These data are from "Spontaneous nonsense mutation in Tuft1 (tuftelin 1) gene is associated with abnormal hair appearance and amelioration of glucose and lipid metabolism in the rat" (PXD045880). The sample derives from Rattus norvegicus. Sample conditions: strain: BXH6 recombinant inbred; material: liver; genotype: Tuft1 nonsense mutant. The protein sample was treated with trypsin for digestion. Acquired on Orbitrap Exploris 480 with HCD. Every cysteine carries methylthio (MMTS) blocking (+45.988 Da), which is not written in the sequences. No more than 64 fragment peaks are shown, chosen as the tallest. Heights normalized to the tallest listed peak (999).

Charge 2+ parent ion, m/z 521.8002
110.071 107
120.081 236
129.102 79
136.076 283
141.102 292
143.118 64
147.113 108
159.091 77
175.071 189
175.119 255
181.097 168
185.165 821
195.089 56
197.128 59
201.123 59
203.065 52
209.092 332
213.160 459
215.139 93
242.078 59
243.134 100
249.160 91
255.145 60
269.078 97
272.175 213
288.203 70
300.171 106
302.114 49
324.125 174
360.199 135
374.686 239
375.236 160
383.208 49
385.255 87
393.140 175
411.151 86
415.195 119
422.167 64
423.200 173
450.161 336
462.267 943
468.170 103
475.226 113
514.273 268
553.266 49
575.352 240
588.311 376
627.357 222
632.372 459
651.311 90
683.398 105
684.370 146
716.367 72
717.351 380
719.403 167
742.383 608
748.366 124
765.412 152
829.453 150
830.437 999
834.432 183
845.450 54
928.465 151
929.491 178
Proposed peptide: IVLEIDNAR
Confidence in the match: about even
Other candidates: VILEIDNAR (about even)
More than one sequence is compatible with the scan.
Matched peaks, taking the likeliest candidate: 175.119 y1; 360.199 y3; 475.226 y4; 588.311 y5; 717.351 y6; 830.437 y7; 213.160 b2; 683.398 b6; 185.165 a2